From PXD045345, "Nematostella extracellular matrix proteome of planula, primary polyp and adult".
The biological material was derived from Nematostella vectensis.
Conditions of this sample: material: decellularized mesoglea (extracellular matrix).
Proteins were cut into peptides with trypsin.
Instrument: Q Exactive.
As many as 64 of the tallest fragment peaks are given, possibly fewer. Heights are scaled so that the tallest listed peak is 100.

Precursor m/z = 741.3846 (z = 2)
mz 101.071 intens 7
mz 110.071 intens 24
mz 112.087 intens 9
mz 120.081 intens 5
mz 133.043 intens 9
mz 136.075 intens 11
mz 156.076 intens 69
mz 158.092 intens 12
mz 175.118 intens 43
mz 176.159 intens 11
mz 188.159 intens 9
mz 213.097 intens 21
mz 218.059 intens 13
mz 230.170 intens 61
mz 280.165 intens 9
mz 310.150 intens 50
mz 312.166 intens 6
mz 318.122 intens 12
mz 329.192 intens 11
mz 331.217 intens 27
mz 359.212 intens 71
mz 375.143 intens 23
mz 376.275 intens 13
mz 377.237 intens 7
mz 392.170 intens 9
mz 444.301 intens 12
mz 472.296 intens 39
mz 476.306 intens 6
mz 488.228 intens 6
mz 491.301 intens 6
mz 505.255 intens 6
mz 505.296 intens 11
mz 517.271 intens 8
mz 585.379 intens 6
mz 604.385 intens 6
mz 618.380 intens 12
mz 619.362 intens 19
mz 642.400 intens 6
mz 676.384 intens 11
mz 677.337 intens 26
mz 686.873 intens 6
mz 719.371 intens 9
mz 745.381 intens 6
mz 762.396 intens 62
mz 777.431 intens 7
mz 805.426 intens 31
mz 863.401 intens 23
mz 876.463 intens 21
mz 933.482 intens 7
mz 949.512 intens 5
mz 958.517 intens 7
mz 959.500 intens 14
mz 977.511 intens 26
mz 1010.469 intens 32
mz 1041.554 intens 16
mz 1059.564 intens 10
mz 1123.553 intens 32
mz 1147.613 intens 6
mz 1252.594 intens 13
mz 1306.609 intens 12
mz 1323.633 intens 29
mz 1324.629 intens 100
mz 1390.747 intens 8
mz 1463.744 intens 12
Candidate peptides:
1. (+229.16)-ELFGEATIGC(+57.02)R (prob. 0.99)
Mods: a TMT 6/10/11-plex tag on the N-terminus and carbamidomethylation on C10
Monoisotopic mass: 1480.7547 Da
Mass error: -0.0 ppm
Backbone bonds with an ion: 10 of 10
Species: Nematostella vectensis
Precursor neutral mass: 1480.755 Da
Assigned peaks: 112.09 [Imm-R-NH3], 120.08 [Imm-F], 133.04 [Imm-C(cam)], 158.09 [y1-NH3], 175.12 [y1], 218.06 [int GC(+57.02)], 230.17 [intact tag], 318.12 [y2-NH3], 331.22 [a1], 359.21 [b1], 375.14 [y3-NH3], 392.17 [y3], 444.30 [a2], 472.30 [b2], 488.23 [y4-NH3], 505.26 [y4], 619.36 [b3], 676.38 [b4], 677.34 [y6], 777.43 [a5], 805.43 [b5], 863.40 [y8], 876.46 [b6], 949.51 [a7], 959.50 [b7-H2O], 977.51 [b7], 1010.47 [y9], 1123.55 [y10], 1147.61 [b9]